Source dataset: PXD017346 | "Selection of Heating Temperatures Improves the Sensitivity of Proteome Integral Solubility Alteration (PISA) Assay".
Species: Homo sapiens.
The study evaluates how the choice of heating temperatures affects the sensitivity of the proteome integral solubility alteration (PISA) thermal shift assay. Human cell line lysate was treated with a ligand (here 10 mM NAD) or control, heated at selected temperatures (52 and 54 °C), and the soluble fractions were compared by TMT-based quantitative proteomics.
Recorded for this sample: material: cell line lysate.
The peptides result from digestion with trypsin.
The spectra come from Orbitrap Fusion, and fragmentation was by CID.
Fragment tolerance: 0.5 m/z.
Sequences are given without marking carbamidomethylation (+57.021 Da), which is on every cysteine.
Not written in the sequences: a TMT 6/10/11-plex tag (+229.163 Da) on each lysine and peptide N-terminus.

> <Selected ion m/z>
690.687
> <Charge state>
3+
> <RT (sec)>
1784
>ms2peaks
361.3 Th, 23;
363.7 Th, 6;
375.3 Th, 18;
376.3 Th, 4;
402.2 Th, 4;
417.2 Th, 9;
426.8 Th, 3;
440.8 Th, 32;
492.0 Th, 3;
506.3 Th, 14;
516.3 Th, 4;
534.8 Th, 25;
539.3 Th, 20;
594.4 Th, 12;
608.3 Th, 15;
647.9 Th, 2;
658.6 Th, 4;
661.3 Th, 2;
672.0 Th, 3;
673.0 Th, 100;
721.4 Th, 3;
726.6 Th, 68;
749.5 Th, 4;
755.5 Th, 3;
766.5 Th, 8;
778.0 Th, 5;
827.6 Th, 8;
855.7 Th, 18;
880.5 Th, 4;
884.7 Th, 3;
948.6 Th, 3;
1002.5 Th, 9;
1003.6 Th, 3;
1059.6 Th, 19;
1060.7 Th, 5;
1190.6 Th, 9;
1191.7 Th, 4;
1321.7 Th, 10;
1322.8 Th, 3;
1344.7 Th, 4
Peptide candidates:
- GDHPIMMGFEPLVNQR, probability 99%
Modifications: only the fixed ones
Molecular formula: C88[13C]4H145N24[15N]O25S2
Matched intensity: 84%
Cleavages seen: 11 of 15
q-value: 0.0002
Source protein: N-alpha-acetyltransferase 35, NatC auxiliary subunit (NAA35, Q5VZE5)
Protein's organism: Homo sapiens
Measured neutral mass: 2069.039 Da
Order not shown by the fragments: G1-D2, P4-I5, F9-E10, P11-L12
Ion assignments: y6++ 363.7, b5++ 375.3, b2 402.2, y3 417.2, b6++ 440.8, b7++ 506.3, y4 516.3, b8++ 534.8, b3 539.3, b9++ or a4 608.3, y11++ 661.3, b10++ 673.0, y6 726.6, b5 749.5, y13++ 766.5, b12++ 778.0, b13++ 827.6, b6 880.5, b14++ 884.7, b15++ 948.6, y8 1002.5, y8 M+1 1003.6, y9 1059.6, y9 M+1 1060.7, y10 1190.6, y10 M+1 1191.7, y11 1321.7, y11 M+1 1322.8, b10 1344.7